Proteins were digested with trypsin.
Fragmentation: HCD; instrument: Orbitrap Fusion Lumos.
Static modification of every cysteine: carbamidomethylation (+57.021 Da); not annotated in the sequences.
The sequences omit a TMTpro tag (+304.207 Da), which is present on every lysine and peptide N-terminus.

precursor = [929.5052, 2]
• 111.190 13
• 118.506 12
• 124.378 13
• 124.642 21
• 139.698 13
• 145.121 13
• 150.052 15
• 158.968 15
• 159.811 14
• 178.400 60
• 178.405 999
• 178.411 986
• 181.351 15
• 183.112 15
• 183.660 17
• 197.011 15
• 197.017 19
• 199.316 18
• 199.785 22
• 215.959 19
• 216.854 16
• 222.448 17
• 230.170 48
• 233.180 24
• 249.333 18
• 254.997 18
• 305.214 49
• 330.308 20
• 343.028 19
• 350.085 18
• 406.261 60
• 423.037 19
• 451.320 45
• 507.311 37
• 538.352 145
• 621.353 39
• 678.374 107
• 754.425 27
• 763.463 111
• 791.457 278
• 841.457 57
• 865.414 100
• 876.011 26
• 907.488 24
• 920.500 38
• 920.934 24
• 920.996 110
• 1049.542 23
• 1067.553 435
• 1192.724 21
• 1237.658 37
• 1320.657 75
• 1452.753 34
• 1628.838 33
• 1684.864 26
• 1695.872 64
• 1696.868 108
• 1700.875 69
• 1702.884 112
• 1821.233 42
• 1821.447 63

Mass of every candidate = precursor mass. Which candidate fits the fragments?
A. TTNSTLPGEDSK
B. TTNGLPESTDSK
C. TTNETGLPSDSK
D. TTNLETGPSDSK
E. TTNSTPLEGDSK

Final answer: B, TTNGLPESTDSK.

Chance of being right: 0.99
Marked peaks: {"y(1)": 451.320, "y(2)": 538.352, "y(4)": 754.425, "y(5)": 841.457, "y(7)": 1067.553, "y(9)": 1237.658, "y(11)": 1452.753, "b(1)": 406.261, "b(2)": 507.311, "b(3)": 621.353, "b(4)": 678.374, "b(5)": 791.457, "b(10)": 1320.657, "y(7)-H2O": 1049.542, "a(5)": 763.463, "prec-H2O²⁺": 920.500, "prec-NH3²⁺": 920.996, "whole tag": 305.214}